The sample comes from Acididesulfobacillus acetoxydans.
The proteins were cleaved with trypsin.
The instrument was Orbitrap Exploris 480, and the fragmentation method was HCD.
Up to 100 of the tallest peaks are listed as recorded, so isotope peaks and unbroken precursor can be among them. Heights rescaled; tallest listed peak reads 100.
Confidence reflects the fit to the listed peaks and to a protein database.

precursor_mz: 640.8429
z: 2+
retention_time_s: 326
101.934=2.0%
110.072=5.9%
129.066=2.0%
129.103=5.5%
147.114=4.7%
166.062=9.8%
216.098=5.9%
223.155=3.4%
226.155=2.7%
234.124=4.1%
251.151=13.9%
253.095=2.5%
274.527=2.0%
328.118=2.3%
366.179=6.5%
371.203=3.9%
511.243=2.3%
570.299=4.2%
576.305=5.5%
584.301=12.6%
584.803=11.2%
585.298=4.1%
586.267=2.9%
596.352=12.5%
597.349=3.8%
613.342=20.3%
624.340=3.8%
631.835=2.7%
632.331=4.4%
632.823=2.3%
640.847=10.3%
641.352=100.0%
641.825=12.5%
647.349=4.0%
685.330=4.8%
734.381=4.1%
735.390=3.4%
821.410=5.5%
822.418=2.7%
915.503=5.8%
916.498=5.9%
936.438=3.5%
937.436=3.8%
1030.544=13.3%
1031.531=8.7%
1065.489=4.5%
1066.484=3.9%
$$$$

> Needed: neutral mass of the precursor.
Subtract 1.00728 from the m/z and multiply the result by 2: 1279.671 Da.

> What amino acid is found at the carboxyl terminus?
That is lysine (K).

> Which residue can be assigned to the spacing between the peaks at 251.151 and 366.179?
The residue matching the gap of 115.028 is aspartate (D), residue mass 115.027.

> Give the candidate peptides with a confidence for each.
  IHDGYVPKHSK - almost certain, 99%

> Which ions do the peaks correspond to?
ion	m/z
b2	251.151
y9	1030.544
y10(2+)	584.301
y5	596.352
y10(2+) isotope	584.803
p(2+)	640.847
b3	366.179
Imm-H	110.072
y8	915.503
y1-H2O	129.103
b6	685.330
y1	147.114
p-NH3(2+)	632.331
y3	371.203
a2	223.155
b5	586.267
PK internal	226.155
p-H2O(2+)	631.835
HD internal	253.095
Another precursor seems to contribute: TNEDSSAAATASR (2+, m/z 640.79): b2 216.098, y7 647.349, y8 734.381, y9 821.410, y10 936.438, y11 1065.489